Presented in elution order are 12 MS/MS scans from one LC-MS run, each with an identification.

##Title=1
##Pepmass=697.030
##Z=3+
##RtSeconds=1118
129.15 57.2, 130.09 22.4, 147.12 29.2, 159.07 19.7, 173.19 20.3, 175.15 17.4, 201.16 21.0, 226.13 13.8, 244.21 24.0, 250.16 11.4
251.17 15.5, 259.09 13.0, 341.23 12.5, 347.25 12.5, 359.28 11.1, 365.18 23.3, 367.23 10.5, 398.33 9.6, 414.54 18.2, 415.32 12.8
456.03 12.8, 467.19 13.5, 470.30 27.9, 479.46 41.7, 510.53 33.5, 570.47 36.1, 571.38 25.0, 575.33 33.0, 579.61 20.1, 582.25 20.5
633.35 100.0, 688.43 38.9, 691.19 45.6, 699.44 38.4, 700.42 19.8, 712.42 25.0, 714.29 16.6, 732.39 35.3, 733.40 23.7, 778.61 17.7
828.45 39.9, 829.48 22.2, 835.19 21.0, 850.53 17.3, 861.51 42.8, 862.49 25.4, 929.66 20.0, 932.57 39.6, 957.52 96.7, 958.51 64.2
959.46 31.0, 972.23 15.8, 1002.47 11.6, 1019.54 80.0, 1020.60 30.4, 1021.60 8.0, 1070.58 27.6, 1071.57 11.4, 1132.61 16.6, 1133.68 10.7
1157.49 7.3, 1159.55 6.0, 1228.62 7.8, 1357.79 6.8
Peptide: RLAETQEEISAEVSAKAEK (confidence 0.99)
Molecular formula: C87H149N25O34
Precursor neutral mass: 2088.068 Da
Residues the ladder does not order: R1-A3, T5-Q6, S14-K16, A17-E18
Fragment assignments: 147.12 [y1 +K] | 347.25 [y3 +AE] | 633.35 [y6 +SAK] | 732.39 [y7 +V] | 861.51 [y8 +E] | 932.57 [y9 +A] | 467.19 [y9++] | 1019.54 [y10 +S] | 510.53 [y10++] | 1132.61 [y11 +I] | 341.23 [b3 +RLA] | 470.30 [b4 +E] | 699.44 [b6 +TQ] | 828.45 [b7 +E] | 957.52 [b8 +E] | 479.46 [b8++] | 1070.58 [b9 +I] | 1157.49 [b10 +S] | 579.61 [b10++] | 1228.62 [b11 +A] | 1357.79 [b12 +E] | 972.23 [b18++] | 259.09 [y2-NH3] | 570.47 [b10-H2O++] | 129.15 [a1 or y1-H2O] | 691.19 [precursor-H2O+++] | 700.42 [b6 isotope] | 829.48 [b7 isotope] | 862.49 [y8 isotope] | 958.51 [b8 isotope] | 1020.60 [y10 isotope] | 1071.57 [b9 isotope] | 1133.68 [y11 isotope]

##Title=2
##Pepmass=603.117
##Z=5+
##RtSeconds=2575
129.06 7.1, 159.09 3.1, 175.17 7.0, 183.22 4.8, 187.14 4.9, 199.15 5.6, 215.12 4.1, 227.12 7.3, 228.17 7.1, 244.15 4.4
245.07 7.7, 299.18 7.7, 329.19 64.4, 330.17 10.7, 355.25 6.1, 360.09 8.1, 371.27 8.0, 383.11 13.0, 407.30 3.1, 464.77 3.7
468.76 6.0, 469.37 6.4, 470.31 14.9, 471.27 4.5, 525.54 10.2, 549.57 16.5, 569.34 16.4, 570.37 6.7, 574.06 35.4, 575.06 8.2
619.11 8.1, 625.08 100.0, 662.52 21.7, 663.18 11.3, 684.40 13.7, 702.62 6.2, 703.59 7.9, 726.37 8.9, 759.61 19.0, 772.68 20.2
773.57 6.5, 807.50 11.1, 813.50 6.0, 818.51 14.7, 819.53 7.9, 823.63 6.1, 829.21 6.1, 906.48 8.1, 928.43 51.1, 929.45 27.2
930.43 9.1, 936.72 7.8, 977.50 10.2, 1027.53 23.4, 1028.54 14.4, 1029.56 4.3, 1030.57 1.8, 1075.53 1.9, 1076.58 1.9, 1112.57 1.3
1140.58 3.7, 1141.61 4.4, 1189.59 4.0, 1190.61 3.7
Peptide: RVDVVDEDVLPEKNQEPPALARPDPGR (confidence 0.99)
Molecular formula: C129H211N39O44
Precursor neutral mass: 3010.549 Da
Residues the ladder does not order: R1-D3, P11-E12, Q15-E16, P18-A21, R22-D24, P25-G26
Fragment assignments: 175.17 [y1 +R] | 329.19 [y3 +PG] | 525.54 [y10++] | 574.06 [y11++ +P] | 702.62 [y13++ +QE] | 759.61 [y14++ +N] | 823.63 [y15++ +K] | 549.57 [y15+++] | 936.72 [y17++ +PE] | 625.08 [y17+++] | 662.52 [y18+++ +L] | 371.27 [b3 +RVD] | 470.31 [b4 +V] | 569.34 [b5 +V] | 684.40 [b6 +D] | 813.50 [b7 +E] | 407.30 [b7++] | 928.43 [b8 +D] | 464.77 [b8++] | 1027.53 [b9 +V] | 1140.58 [b10 +L] | 772.68 [b21+++] | 215.12 [y2-NH3] | 471.27 [b4 isotope] | 570.37 [b5 isotope] | 929.45 [b8 isotope] | 1028.54 [b9 isotope]

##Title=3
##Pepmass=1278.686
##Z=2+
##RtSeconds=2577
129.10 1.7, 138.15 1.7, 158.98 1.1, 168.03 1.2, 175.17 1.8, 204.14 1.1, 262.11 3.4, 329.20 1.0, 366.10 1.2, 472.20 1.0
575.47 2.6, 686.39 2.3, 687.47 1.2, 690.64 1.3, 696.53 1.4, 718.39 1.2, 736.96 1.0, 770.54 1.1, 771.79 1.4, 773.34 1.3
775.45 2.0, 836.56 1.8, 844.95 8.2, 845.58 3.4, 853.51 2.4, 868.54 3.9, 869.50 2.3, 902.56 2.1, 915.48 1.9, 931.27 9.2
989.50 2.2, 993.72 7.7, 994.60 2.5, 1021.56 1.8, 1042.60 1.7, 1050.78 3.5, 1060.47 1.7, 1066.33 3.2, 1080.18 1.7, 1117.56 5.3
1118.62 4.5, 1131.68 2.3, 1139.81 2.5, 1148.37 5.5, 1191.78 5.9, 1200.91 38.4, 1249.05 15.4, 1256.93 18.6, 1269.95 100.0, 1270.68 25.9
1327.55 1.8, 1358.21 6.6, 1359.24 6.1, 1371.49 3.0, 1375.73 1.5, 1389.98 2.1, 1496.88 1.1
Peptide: KLVIIEGDLERTEERAELAESR (confidence 0.90)
Molecular formula: C108H186N32O39
Precursor neutral mass: 2555.357 Da
Residues the ladder does not order: K1-G7, L9-E17, L18-E20
Fragment assignments: 262.11 [y2 +SR] | 575.47 [y5 +LAE] | 844.95 [y14++] | 902.56 [y15++ +D] | 868.54 [b8] | 1191.78 [b21++] | 686.39 [y6-H2O] | 931.27 [y8 or y16++] | 1269.95 [precursor-H2O++] | 869.50 [b8 isotope]

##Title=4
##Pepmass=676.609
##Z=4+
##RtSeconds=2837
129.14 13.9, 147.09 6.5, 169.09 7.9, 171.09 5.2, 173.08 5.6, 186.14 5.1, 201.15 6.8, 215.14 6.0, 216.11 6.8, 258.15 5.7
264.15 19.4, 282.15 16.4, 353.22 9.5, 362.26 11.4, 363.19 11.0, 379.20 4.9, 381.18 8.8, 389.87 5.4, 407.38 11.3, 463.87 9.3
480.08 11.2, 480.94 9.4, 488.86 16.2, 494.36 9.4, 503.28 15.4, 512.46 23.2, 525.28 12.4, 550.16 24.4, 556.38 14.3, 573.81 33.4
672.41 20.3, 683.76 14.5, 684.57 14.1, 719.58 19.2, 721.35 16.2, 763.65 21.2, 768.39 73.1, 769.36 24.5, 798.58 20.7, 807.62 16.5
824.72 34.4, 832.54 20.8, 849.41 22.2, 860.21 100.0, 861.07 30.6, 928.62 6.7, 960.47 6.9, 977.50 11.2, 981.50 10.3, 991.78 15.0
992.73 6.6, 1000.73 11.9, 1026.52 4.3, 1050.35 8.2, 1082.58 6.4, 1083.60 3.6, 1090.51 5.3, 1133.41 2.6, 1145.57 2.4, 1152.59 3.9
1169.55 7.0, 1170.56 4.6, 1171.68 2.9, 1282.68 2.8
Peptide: TRVAQKELEEAVTSALQQETEKSK (confidence 0.99)
Molecular formula: C113H195N33O43
Precursor neutral mass: 2702.407 Da
Residues the ladder does not order: T1-R2, V3-Q5, K6-E7, E10-A15, E19-E21, K22-S23
Fragment assignments: 147.09 [y1 +K] | 362.26 [y3 +KS] | 721.35 [y6 +ETE] | 849.41 [y7 +Q] | 977.50 [y8 +Q] | 1090.51 [y9 +L] | 824.72 [y15++] | 258.15 [b2 +TR] | 556.38 [b5 +VAQ] | 407.38 [b7++ +KE] | 463.87 [b8++ +L] | 807.62 [b15++] | 129.14 [y1-H2O] | 216.11 [y2-H2O] | 960.47 [y8-NH3] | 719.58 [b13-H2O++] | 798.58 [b15-H2O++] | 672.41 [precursor-H2O++++]

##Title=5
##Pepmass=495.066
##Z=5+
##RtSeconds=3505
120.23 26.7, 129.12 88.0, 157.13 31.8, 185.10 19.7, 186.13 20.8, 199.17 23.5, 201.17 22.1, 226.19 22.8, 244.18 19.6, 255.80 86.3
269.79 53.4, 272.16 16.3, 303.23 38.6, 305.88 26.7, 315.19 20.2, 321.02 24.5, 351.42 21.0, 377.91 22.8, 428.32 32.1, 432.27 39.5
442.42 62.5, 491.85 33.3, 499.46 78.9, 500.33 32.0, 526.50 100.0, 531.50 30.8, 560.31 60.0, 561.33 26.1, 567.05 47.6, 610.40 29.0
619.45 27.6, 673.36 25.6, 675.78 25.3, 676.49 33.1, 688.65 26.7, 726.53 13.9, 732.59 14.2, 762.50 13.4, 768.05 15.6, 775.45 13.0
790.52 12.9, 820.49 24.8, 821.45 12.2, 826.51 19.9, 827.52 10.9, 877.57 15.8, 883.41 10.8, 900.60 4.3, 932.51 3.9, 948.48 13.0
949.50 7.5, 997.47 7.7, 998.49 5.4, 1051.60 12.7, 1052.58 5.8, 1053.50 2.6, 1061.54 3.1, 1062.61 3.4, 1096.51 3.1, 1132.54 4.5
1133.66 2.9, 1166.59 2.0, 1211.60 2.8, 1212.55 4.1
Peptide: MRIHCLENVDKALQFLKEQR (confidence 0.99)
Molecular formula: C107H179N33O30S2
Precursor neutral mass: 2470.294 Da
Residues the ladder does not order: M1-I3, C5-L6, Q19-R20
Fragment assignments: 303.23 [y2 +QR] | 432.27 [y3 +E] | 560.31 [y4 +K] | 673.36 [y5 +L] | 820.49 [y6 +F] | 948.48 [y7 +Q] | 1061.54 [y8 +L] | 531.50 [y8++] | 1132.54 [y9 +A] | 567.05 [y9++] | 688.65 [y11++ +DK] | 201.17 [b3++ +MRI] | 269.79 [b4++ +H] | 377.91 [b6++ +CL] | 883.41 [b7 +E] | 442.42 [b7++] | 997.47 [b8 +N] | 499.46 [b8++] | 1096.51 [b9 +V] | 1211.60 [b10 +D] | 762.50 [b13++ +KAL] | 826.51 [b14++ +Q] | 157.13 [y1-H2O] | 491.85 [precursor-H2O^5] | 120.23 [immonium F] | 561.33 [y4 isotope] | 821.45 [y6 isotope] | 949.50 [y7 isotope] | 998.49 [b8 isotope] | 1133.66 [y9 isotope]

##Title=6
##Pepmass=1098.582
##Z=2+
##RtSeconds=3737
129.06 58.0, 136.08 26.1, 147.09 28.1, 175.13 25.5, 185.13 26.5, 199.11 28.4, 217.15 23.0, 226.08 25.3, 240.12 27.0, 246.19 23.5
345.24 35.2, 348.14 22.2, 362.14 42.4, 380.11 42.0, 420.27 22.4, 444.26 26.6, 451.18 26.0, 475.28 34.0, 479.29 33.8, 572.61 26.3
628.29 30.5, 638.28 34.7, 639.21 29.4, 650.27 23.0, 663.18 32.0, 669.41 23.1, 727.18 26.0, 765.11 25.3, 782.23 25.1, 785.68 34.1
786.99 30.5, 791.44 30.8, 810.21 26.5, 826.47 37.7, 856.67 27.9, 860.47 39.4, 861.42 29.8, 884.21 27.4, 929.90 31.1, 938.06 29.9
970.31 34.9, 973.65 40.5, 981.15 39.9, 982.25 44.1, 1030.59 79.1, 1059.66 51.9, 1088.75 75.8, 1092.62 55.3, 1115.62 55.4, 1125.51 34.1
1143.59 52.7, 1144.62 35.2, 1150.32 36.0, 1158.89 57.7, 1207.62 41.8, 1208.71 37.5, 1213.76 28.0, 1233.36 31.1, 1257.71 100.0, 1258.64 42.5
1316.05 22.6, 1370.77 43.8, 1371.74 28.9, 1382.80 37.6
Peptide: YSEVFEAINITNNEKVVVK (confidence 0.99)
Molecular formula: C99H158N24O32
Precursor neutral mass: 2195.149 Da
Residues the ladder does not order: Y1-S2, F5-A7, T11-K15
Fragment assignments: 147.09 [y1 +K] | 246.19 [y2 +V] | 345.24 [y3 +V] | 444.26 [y4 +V] | 1030.59 [y9] | 1143.59 [y10 +I] | 572.61 [y10++] | 1257.71 [y11 +N] | 1370.77 [y12 +I] | 973.65 [y17++] | 380.11 [b3 +YSE] | 479.29 [b4 +V] | 826.47 [b7 +FEA] | 129.06 [y1-H2O] | 362.14 [b3-H2O] | 451.18 [a4] | 1144.62 [y10 isotope] | 1258.64 [y11 isotope] | 1371.74 [y12 isotope]

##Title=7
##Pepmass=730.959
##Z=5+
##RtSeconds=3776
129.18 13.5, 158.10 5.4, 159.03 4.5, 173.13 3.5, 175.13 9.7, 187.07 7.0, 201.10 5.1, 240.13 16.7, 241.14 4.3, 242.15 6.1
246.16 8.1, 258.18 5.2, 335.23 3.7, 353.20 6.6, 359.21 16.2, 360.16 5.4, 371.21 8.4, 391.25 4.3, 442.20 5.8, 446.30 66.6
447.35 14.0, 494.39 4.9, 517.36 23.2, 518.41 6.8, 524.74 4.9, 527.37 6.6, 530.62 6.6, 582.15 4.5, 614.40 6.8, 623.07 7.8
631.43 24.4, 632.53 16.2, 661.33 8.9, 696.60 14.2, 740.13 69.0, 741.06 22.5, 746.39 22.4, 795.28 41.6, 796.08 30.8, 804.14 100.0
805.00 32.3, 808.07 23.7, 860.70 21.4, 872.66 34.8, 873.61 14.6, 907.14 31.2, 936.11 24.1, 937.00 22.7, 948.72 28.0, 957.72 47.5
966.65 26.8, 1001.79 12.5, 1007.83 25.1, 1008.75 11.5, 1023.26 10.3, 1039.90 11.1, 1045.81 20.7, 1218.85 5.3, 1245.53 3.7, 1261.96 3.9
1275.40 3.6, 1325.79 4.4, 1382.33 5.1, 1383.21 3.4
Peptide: EKLQEEMLQREEAESTLQSFRQDVDNASLAR (confidence 0.99)
Molecular formula: C151H248N46O57S
Precursor neutral mass: 3649.759 Da
Residues the ladder does not order: E1-K2, Q4-M7, Q9-A13, S15-T16, R21-D23
Fragment assignments: 175.13 [y1 +R] | 246.16 [y2 +A] | 359.21 [y3 +L] | 446.30 [y4 +S] | 517.36 [y5 +A] | 631.43 [y6 +N] | 746.39 [y7 +D] | 623.07 [y11++] | 696.60 [y12++ +F] | 740.13 [y13++ +S] | 804.14 [y14++ +Q] | 860.70 [y15++ +L] | 1325.79 [y23++] | 1382.33 [y24++ +L] | 258.18 [b2 +EK] | 371.21 [b3 +L] | 808.07 [b13++] | 872.66 [b14++ +E] | 966.65 [b16++ +ST] | 1023.26 [b17++ +L] | 936.11 [b23+++] | 1007.83 [b25+++ +VD] | 158.10 [y1-NH3] | 614.40 [y6-NH3] | 240.13 [b2-H2O] | 353.20 [b3-H2O] | 907.14 [b15-H2O++] | 957.72 [b16-H2O++] | 360.16 [y3 isotope] | 447.35 [y4 isotope] | 518.41 [y5 isotope]

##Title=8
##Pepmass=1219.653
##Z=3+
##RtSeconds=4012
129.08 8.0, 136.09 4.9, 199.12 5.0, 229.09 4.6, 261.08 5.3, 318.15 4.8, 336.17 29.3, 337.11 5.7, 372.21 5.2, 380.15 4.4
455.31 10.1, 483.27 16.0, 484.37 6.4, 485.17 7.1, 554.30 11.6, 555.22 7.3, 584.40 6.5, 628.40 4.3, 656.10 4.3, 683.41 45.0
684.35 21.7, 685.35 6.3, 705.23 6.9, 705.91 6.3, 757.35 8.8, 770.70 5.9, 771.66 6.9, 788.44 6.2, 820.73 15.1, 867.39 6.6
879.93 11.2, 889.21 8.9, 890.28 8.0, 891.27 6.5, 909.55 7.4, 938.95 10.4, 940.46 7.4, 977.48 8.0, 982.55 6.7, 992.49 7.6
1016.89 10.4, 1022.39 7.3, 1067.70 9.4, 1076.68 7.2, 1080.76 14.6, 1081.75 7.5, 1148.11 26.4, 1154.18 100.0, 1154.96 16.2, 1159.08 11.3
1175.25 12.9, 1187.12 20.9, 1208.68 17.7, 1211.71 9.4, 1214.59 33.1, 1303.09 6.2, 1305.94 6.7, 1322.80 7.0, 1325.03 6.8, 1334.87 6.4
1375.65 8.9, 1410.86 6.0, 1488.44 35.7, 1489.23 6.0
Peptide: VVHFAEPGAGTKDLALGLVPGDRLVEINGQNVENK (confidence 0.90)
Molecular formula: C161H262N46O51
Precursor neutral mass: 3655.937 Da
Residues the ladder does not order: P7-G8, G10-L18, P20-D22, R23-N28, G29-E33, N34-K35
Fragment assignments: 261.08 [y2 +NK] | 788.44 [y7] | 757.35 [y13++] | 1375.65 [y26++] | 1410.86 [y27++ +A] | 992.49 [y29+++ +PG] | 199.12 [b2 +VV] | 336.17 [b3 +H] | 483.27 [b4 +F] | 554.30 [b5 +A] | 683.41 [b6 +E] | 889.21 [b18++] | 938.95 [b19++ +V] | 129.08 [y1-H2O] | 372.21 [y3-H2O] | 318.15 [b3-H2O] | 879.93 [b18-H2O++] | 484.37 [b4 isotope] | 684.35 [b6 isotope]

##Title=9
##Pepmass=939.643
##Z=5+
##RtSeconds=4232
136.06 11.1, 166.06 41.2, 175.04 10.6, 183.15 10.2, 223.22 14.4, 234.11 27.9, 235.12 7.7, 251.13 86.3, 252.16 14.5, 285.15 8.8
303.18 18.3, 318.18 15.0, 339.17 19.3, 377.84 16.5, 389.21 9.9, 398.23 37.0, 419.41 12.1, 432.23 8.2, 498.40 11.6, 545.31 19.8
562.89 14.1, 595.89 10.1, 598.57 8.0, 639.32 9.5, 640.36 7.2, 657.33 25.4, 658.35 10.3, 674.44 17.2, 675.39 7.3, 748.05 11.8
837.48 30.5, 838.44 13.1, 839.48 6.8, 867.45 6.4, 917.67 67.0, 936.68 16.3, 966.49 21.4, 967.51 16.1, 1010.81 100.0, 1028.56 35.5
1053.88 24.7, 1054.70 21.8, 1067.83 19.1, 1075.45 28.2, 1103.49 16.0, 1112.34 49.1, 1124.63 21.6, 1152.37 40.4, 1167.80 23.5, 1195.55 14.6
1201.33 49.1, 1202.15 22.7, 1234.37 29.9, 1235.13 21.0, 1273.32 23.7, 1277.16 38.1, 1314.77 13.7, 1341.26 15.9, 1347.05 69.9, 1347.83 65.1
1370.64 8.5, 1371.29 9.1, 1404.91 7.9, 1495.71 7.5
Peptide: IHFSTAPIQVFSTYSNEDYDRRNEDVDPMAASAEYELEKR (confidence 0.99)
Molecular formula: C204H305N55O71S
Precursor neutral mass: 4693.179 Da
Residues the ladder does not order: I1-H2, S4-T5, F11-R21, N23-D27, P28-A30, S32-A33
Fragment assignments: 175.04 [y1 +R] | 303.18 [y2 +K] | 432.23 [y3 +E] | 545.31 [y4 +L] | 674.44 [y5 +E] | 837.48 [y6 +Y] | 419.41 [y6++] | 966.49 [y7 +E] | 1124.63 [y9 +SA] | 562.89 [y9++] | 1195.55 [y10 +A] | 598.57 [y10++] | 748.05 [y13++ +PMA] | 1112.34 [y19++] | 1201.33 [y30+++] | 1347.05 [y34+++] | 1370.64 [y35+++ +A] | 251.13 [b2 +IH] | 398.23 [b3 +F] | 657.33 [b6 +STA] | 377.84 [b7++ +P] | 867.45 [b8 +I] | 498.40 [b9++ +Q] | 1314.77 [b22++] | 1067.83 [b27+++] | 639.32 [b6-H2O] | 223.22 [a2] | 234.11 [b2-NH3 or b4-H2O++] | 136.06 [immonium Y] | 658.35 [b6 isotope] | 675.39 [y5 isotope] | 838.44 [y6 isotope] | 967.51 [y7 isotope]

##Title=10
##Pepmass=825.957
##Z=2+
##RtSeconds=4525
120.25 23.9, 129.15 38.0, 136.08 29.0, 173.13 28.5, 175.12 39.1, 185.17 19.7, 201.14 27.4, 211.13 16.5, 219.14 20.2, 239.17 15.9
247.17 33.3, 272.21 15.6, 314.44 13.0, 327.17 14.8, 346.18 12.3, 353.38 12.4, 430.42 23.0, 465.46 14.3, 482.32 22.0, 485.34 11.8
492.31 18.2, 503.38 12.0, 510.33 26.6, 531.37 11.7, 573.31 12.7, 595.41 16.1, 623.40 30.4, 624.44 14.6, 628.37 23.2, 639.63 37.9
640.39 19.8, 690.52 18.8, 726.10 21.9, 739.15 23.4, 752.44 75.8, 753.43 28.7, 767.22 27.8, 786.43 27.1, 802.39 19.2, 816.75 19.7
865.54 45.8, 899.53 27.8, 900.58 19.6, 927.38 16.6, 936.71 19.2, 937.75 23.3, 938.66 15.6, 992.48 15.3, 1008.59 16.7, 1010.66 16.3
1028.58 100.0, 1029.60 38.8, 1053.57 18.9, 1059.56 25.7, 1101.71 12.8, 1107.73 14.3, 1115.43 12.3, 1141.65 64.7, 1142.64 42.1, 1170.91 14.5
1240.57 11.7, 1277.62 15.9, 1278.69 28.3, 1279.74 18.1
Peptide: SLATHLYLPGLFYR (confidence 0.99)
Molecular formula: C80H119N19O19
Precursor neutral mass: 1649.899 Da
Residues the ladder does not order: S1-L2, P9-G10, F12-Y13
Fragment assignments: 175.12 [y1 +R] | 485.34 [y3 +FY] | 752.44 [y6 +PGL] | 865.54 [y7 +L] | 1028.58 [y8 +Y] | 1141.65 [y9 +L] | 1278.69 [y10 +H] | 639.63 [y10++] | 690.52 [y11++ +T] | 726.10 [y12++ +A] | 201.14 [b2 +SL] | 272.21 [b3 +A] | 510.33 [b5 +TH] | 623.40 [b6 +L] | 786.43 [b7 +Y] | 899.53 [b8 +L] | 1053.57 [b10 +PG] | 492.31 [b5-H2O] | 173.13 [a2] | 482.32 [a5] | 595.41 [a6] | 120.25 [immonium F] | 136.08 [immonium Y] | 624.44 [b6 isotope] | 753.43 [y6 isotope] | 900.58 [b8 isotope] | 1029.60 [y8 isotope] | 1142.64 [y9 isotope] | 1279.74 [y10 isotope]

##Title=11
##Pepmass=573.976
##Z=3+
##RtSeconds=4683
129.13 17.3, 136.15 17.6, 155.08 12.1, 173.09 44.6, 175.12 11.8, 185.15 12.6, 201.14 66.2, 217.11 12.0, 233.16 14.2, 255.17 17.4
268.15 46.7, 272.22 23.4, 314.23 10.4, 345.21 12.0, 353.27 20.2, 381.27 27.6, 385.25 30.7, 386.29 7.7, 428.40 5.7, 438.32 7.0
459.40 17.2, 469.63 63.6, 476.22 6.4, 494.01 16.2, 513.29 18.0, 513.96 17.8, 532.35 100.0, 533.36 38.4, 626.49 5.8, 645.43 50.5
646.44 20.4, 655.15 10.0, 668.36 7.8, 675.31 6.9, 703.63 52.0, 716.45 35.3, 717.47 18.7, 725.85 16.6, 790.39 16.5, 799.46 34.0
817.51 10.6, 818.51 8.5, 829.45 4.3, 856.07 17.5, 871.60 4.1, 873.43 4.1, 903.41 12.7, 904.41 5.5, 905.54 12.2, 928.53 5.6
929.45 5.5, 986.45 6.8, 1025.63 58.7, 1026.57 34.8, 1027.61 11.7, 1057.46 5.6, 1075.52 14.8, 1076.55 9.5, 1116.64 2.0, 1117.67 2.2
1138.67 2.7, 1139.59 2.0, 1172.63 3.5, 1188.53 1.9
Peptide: TDQMKADLTALFLPR (confidence 0.99)
Molecular formula: C76H126N20O23S
Precursor neutral mass: 1718.906 Da
Residues the ladder does not order: T1-D2
Fragment assignments: 175.12 [y1 +R] | 272.22 [y2 +P] | 385.25 [y3 +L] | 532.35 [y4 +F] | 645.43 [y5 +L] | 716.45 [y6 +A] | 817.51 [y7 +T] | 1116.64 [y10 +ADL] | 459.40 [y12+++ +MK] | 217.11 [b2 +TD] | 345.21 [b3 +Q] | 173.09 [b3++] | 476.22 [b4 +M] | 675.31 [b6 +KA] | 790.39 [b7 +D] | 903.41 [b8 +L] | 1075.52 [b10 +TA] | 1188.53 [b11 +L] | 668.36 [b12++ +F] | 255.17 [y2-NH3] | 986.45 [b9-H2O] | 1057.46 [b10-H2O] | 386.29 [y3 isotope] | 533.36 [y4 isotope] | 646.44 [y5 isotope] | 717.47 [y6 isotope] | 904.41 [b8 isotope] | 1076.55 [b10 isotope]

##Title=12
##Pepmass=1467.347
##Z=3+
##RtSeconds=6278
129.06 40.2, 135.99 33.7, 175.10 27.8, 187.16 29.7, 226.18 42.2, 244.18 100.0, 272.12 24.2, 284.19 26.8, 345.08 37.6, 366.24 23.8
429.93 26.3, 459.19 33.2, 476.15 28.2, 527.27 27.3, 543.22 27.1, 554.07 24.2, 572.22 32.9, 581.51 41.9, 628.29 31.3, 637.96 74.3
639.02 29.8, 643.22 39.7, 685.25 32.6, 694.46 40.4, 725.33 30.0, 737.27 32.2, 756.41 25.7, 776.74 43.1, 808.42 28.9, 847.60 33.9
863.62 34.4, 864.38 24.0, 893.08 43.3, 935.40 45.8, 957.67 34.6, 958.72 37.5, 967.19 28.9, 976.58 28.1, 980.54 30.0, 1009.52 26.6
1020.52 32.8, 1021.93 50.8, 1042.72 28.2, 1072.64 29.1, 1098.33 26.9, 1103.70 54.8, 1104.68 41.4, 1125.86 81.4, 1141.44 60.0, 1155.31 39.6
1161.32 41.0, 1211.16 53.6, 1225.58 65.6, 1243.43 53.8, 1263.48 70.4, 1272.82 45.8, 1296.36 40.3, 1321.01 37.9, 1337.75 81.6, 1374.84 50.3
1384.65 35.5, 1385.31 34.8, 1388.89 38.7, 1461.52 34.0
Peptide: RHPYFYAPELLYYAEQYNEILTQCCAEADKESCLTPK (confidence 0.90)
Molecular formula: C198H291N47O61S3
Precursor neutral mass: 4399.019 Da
Residues the ladder does not order: R1-Y4, F5-A7, P8-E9, Y12-A14, Q16-L21, T22-A28, D29-L34, P36-K37
Fragment assignments: 244.18 [y2 +PK] | 345.08 [y3 +T] | 1020.52 [y9] | 1042.72 [y27+++] | 554.07 [b4] | 935.40 [b7 +FYA] | 1161.32 [b9 +PE] | 581.51 [b9++] | 637.96 [b10++ +L] | 694.46 [b11++ +L] | 893.08 [b14++ +YYA] | 957.67 [b15++ +E] | 1337.75 [b21++] | 226.18 [y2-H2O] | 543.22 [y5-H2O] | 187.16 [b3-H2O++] | 129.06 [a1 or y1-H2O] | 1461.52 [precursor-H2O+++] | 135.99 [immonium Y]

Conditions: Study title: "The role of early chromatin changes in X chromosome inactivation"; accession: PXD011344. Organism(s): Mus musculus. Sample details: strain: TX1072 female embryonic stem cell line or derived clone; material: embryonic stem cell nuclear extract; extract: anti-FLAG immunoprecipitation, on-bead digest. The peptides result from digestion with trypsin. Peptides were fragmented with HCD and the spectra were recorded on Orbitrap Fusion. MS2 resolution: low (0.5 m/z tolerance).